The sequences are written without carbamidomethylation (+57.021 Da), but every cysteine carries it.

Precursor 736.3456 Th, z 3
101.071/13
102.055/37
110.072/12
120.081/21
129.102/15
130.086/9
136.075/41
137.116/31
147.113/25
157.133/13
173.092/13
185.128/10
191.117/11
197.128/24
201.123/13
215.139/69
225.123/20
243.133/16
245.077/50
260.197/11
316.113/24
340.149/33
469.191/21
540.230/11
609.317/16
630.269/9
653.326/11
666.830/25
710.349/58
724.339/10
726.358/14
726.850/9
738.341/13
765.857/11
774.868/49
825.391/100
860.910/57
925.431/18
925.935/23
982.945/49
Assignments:
mz,ion
102.055,a1
129.102,y1-H2O
130.086,y1-NH3
147.113,y1
157.133,internal-AL-CO
173.092,internal-AT
185.128,internal-AL
215.139,a2
225.123,b2-H2O
243.133,b2
245.077,internal-DE
260.197,y2
316.113,internal-DEA
340.149,b3-H2O
469.191,b4-H2O
540.230,b5-H2O
609.317,y11++
666.830,y12++
710.349,y13++
765.857,y14-H2O++
774.868,y14++
825.391,y15++
860.910,y16++
925.431,y17++
925.935,y17++ M+1
982.945,y18++
Candidate sequences: {"ELDEATESN[Deamidated]EAMGREVNALK": "90%", "ELDEATESNEAMGREVN[Deamidated]ALK": "10%"}
The doubt is over which residue is modified.
Mods: deamidation on N9
Elemental formula: C89H147N25O38S
Theoretical neutral mass: 2206.0060 Da
Mass error: +4.1 ppm
Backbone bonds with an ion: 10 of 19
Protein's organism: Homo sapiens
Observed mass: 2206.015 Da

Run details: Taxonomy: Homo sapiens. Conditions of this sample: material: prostate tissue (FFPE radical prostatectomy); extract: whole cell protein extract, SAX fractionated; method: Super-SILAC spike-in reference, Q Exactive. Proteins were cut into peptides with trypsin. The fragments were produced by HCD.